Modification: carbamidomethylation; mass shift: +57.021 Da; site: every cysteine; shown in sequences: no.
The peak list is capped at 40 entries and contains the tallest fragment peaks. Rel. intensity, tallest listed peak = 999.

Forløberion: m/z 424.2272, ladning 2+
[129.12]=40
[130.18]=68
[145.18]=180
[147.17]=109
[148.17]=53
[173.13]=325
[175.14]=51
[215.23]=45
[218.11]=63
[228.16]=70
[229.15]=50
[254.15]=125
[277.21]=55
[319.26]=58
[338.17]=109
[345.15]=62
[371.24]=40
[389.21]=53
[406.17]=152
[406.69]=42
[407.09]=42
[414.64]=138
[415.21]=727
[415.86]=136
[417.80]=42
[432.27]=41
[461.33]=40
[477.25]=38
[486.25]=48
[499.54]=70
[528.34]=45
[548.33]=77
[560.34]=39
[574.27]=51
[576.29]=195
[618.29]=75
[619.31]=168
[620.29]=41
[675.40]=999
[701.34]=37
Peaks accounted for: 675.40: y6 | 415.21: parent-H2O++ | 173.13: b2 | 145.18: a2 | 338.17: y6++ | 147.17: y1 | 130.18: y1-NH3 | 218.11: y2 | 319.26: y3 | 432.27: y4 | 129.12: y1-H2O | 560.34: y5 | 701.34: b7
Hits: {"TADQLTAK": "very high"}
Chemical formula: C35H62N10O14; Calculated monoisotopic mass: 846.4447 Da; From protein: Hydroxylamine reductase (AB1Y20_016889, A0AB34IBF6); Residues: 87-94; Protein's organism: Prymnesium parvum; Precursor neutral mass: 846.440 Da; Order taken from the database: T1-A2

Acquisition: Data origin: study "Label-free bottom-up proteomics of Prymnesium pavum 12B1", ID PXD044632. The sample was obtained from Prymnesium parvum. Lyophilized cells lysed in urea/SDS buffer, sonicated, reduced (DTT), alkylated (IAA), trypsin digested; nanoLC C18 (150 mm) 183-min gradient, Orbitrap Fusion positive mode, data-dependent HCD with ion-trap MS2. Sample conditions: strain: 12B1; material: lyophilized cell pellet; extract: tryptic peptides (urea/SDS lysate). Digestion of the proteins employed trypsin. For these measurements the instrument was Orbitrap Fusion and fragmentation was done by CID. MS2 resolution: low (0.5 m/z tolerance).